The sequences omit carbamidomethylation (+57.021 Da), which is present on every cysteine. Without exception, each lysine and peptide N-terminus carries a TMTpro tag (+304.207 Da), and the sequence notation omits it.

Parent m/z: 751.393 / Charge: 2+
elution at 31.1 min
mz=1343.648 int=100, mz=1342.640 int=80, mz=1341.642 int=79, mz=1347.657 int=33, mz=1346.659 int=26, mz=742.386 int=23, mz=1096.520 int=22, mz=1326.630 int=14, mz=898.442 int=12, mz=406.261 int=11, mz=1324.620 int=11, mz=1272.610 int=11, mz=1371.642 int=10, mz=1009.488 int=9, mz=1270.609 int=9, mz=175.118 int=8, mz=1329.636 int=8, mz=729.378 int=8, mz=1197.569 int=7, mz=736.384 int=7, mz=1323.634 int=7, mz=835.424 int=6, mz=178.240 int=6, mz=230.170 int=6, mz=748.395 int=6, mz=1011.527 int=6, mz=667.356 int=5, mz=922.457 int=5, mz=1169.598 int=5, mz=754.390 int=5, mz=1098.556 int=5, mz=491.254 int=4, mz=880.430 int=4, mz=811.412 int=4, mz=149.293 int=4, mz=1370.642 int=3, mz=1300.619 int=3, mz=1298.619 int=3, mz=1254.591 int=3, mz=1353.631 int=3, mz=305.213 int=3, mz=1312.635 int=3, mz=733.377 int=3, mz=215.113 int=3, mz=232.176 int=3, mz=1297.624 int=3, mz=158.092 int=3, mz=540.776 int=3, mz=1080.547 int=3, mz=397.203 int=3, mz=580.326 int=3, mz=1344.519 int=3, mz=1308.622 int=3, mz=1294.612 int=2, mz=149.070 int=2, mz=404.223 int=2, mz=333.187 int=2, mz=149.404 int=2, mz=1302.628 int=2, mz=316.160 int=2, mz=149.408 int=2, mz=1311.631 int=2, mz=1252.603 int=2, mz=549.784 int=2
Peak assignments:
- y(1)-NH3+, 158.09
- y(1)+, 175.12
- y(2)-NH3+, 215.11
- cleaved tag, 305.21
- y(3)-NH3+, 316.16
- y(3)+, 333.19
- y(4)+, 404.22
- b(1)+, 406.26
- y(5)+, 491.25
- b(3)+, 580.33
- b(4)+, 667.36
- b(5)-H2O+, 736.38
- precursor-H2O++, 742.39
- y(8)+, 748.40
- b(5)+, 754.39
- b(6)+, 811.41
- y(9)+, 835.42
- b(7)-H2O+, 880.43
- b(7)+, 898.44
- y(10)+, 922.46
- y(11)+, 1009.49
- b(8)+, 1011.53
- b(9)-H2O+, 1080.55
- y(12)+, 1096.52
- b(9)+, 1098.56
- b(10)+, 1169.60
Top candidate: TSSSSGSLSATGR
Certainty: 0.99
PTMs: only the fixed ones | Intensity explained: 26% | Cleavages seen: 11 of 12 | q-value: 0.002 | From protein: Lamin-B2 (LMNB2, Q03252) | Location: 418-430 | Species: Homo sapiens

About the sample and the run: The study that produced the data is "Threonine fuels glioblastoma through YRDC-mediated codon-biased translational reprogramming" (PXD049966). Sample origin: Homo sapiens. Sample conditions: strain: GSC456; material: glioblastoma stem cells; health: glioblastoma; fraction: 04. The digestion used trypsin. Precursors were fragmented using HCD; instrument: Orbitrap Fusion Lumos.